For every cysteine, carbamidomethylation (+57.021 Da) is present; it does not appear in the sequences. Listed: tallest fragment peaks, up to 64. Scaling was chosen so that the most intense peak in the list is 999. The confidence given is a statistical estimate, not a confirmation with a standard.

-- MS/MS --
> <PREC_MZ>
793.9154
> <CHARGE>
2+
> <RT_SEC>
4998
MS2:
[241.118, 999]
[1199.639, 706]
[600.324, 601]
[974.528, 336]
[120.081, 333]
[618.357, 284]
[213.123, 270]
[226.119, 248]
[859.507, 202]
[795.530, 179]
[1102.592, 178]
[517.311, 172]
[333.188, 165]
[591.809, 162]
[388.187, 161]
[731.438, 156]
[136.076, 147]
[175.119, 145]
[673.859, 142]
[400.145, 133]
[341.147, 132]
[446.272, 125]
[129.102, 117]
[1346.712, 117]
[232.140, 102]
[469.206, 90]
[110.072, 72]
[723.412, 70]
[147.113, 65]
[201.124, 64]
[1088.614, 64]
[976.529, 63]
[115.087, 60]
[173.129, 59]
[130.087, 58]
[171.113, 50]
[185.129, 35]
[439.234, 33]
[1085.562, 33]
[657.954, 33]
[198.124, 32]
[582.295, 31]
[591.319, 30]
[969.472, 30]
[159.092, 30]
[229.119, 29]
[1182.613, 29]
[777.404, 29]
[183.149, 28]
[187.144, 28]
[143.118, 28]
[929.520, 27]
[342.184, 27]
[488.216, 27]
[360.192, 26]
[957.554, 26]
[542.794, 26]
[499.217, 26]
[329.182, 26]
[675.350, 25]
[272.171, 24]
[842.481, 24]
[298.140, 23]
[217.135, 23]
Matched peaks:
Imm-F	120.081
y1	175.119
internal-AL	185.129
internal-PQ-CO	198.124
a2	213.123
internal-PQ	226.119
y2	232.140
b2	241.118
y3	333.188
internal-PQD	341.147
a3	360.192
b3	388.187
y4	446.272
internal-PQDQ	469.206
internal-DFPQ	488.216
y5	517.311
y10-H2O^2+	542.794
y11-H2O^2+	591.319
y11-NH3^2+	591.809
y11^2+	600.324
y6	618.357
y12^2+	673.859
y7	731.438
y8-NH3	842.481
y8	859.507
b8	969.472
y9	974.528
y10-NH3	1085.562
y10	1102.592
y11-NH3	1182.613
y11	1199.639
y12	1346.712
Sequences that fit:
  [+26.0157]-VDFPQDQLTALTGR (good, 85%)
Mods: an acetaldehyde adduct on the N-terminus | Calculated monoisotopic mass: 1585.8100 Da | Precursor error: +3.9 ppm | Explained intensity: 78% | Protein: Malate dehydrogenase, mitochondrial (MDH2, P40926) | Protein positions: 216-229 | Taxon: Homo sapiens | Residues the ladder does not order: V1-D2

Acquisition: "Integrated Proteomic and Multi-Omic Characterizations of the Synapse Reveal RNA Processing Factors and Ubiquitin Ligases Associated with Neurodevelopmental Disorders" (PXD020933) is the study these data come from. Species listed for the study: Homo sapiens and Mus musculus. The sample: strain: hiPSC-derived induced neurons; material: induced neurons; time: 3 weeks; extract: postsynaptic density fraction. Proteolysis: trypsin. Instrument: Q Exactive, HCD.